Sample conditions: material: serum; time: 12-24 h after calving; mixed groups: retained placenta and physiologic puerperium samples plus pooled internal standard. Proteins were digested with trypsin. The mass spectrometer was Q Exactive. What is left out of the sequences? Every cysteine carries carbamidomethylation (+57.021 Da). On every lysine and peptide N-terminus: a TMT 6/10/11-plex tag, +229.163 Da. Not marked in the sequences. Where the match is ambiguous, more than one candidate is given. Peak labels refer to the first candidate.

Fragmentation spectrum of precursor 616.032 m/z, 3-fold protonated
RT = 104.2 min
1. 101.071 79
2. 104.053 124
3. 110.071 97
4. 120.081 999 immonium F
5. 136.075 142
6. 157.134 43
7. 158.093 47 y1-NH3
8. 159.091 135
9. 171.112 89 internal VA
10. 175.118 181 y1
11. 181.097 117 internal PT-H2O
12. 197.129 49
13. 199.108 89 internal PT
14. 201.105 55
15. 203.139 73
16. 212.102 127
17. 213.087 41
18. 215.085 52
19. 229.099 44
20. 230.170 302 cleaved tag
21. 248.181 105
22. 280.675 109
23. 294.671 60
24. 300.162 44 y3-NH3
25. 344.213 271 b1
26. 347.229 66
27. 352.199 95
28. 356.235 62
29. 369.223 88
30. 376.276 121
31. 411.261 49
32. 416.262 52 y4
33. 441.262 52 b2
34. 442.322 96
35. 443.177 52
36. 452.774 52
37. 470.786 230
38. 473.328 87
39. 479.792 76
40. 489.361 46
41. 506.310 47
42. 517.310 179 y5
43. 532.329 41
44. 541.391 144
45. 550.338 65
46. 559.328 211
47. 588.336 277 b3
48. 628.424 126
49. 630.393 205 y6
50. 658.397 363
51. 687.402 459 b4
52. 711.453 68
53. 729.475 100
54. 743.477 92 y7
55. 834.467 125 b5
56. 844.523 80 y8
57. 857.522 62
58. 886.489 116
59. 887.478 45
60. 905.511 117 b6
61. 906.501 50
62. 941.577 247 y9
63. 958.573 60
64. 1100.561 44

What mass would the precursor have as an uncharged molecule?
Neutral mass: 1845.074 Da; formula: (m/z − 1.00728) × 3.

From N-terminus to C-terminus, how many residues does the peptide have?
A total of 15 residues.

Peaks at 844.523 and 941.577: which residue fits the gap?
The gap comes to 97.054. The residue that fits is proline (P), residue mass 97.053.

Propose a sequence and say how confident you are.
- NPFVFAPTLLTVAAR (very high, 99%)

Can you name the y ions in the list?
y1, y4, y5, y6, y7, y8 and y9.